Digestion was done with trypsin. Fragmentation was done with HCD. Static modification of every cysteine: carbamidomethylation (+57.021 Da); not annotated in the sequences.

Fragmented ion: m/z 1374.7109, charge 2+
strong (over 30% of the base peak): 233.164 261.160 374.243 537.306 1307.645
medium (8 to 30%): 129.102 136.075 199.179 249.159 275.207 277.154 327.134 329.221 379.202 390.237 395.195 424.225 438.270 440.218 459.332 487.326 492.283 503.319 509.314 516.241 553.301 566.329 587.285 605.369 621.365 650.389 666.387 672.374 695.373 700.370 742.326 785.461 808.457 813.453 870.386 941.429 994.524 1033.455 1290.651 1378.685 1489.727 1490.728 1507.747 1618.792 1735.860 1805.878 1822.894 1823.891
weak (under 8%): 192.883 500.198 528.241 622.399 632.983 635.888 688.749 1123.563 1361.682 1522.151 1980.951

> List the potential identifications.
LFLIYYISTQQAPSEADLEQYKK
Posterior probability: 99%

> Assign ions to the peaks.
b(3) = 374.24, b(2) = 261.16, y(11) = 1307.65, internal FLIY = 537.31, a(2) = 233.16, internal IY = 277.15, y(6) = 808.46, y(12) = 1378.69, internal IYY = 440.22, b(5) = 650.39, y(16) isotope = 1823.89, b(6) = 813.45, internal YY = 327.13, a(4) = 459.33, b(4) = 487.33, y(13)-NH3 isotope = 1490.73, y(13)-NH3 = 1489.73, y(5) = 695.37, y(16) = 1822.89, internal LIY = 390.24, y(4) = 566.33, y(8) = 994.52, y(1)-H2O = 129.10, internal LIYY = 553.30, a(6) = 785.46, internal IY-CO = 249.16, y(3) = 438.27, y(15) = 1735.86, imm(Y) = 136.08, y(2) = 275.21, y(9) = 1123.56, internal PSEAD = 500.20, a(5) = 622.40

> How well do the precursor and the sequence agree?
Calculated m/z: 1374.7102; error: +0.5 ppm.

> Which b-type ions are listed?
b2, b3, b4, b5 and b6.